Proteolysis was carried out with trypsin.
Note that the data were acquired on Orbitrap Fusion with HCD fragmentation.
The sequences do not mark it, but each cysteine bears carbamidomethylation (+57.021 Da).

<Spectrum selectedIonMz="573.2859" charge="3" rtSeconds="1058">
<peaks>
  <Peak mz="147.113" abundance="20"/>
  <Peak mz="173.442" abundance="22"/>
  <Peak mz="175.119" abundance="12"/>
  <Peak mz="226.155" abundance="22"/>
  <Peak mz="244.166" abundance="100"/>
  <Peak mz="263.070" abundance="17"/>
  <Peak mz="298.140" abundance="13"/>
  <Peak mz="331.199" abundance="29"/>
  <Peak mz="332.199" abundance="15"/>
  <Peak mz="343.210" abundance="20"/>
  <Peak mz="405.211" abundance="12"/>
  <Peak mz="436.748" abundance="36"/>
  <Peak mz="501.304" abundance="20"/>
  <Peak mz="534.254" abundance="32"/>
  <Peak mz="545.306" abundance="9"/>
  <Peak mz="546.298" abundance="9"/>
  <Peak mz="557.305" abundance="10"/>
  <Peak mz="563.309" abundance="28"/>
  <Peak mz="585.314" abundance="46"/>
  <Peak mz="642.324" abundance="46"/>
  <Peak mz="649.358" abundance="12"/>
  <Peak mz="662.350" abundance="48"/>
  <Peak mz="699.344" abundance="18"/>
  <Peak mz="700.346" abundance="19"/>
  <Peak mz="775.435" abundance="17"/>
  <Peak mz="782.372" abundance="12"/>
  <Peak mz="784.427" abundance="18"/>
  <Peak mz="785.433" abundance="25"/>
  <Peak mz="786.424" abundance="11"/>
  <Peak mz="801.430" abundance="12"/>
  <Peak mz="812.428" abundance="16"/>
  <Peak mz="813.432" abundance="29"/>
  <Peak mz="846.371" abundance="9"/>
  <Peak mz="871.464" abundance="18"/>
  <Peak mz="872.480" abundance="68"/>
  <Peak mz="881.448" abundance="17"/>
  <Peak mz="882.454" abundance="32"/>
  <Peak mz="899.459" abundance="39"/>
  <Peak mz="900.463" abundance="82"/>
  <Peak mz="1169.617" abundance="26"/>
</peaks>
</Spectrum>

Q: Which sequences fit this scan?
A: M[Oxidation]DSAKPAEPLKETER
Confidence in the match: very high, 99%
Competing matches: none

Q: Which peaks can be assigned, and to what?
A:
mz,ion
175.119,y(1) +R
405.211,y(3) +TE
534.254,y(4) +E
662.350,y(5) +K
775.435,y(6) +L
872.480,y(7) +P
436.748,y(7)^2
1169.617,y(10) +PAE
585.314,y(10)^2
649.358,y(11)^2 +K
263.070,b(2) +M[Oxidation]D
846.371,b(8)
782.372,b(8)-CH4SO
699.344,b(13)-NH3^2
298.140,int. PAE

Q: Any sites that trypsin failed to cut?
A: The number of missed sites is 1: after K11.

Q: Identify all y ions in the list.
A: y1, y3, y4, y5, y6, y7, y10 and y11.